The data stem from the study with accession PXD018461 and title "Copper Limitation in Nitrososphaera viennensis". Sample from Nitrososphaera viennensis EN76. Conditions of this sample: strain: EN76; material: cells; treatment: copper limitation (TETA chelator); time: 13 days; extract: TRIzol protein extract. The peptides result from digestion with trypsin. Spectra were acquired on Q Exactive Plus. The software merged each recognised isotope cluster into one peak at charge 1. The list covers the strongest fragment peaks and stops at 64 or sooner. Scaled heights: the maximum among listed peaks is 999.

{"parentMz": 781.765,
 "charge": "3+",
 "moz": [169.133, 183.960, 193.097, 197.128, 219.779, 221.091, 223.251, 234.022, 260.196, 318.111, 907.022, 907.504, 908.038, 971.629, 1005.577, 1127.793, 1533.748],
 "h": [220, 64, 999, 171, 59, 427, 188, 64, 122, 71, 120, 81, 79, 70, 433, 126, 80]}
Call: GYNPVIDADLSEVGKAVELILK
Assignment confidence: 0.60
Runners-up: none of these (confidence 0.40)
Identified fragments: 169.133 PV-CO internal, 193.097 a2, 197.128 PV internal, 221.091 b2, 260.196 y2, 318.111 b3-NH3, 907.022 y17²⁺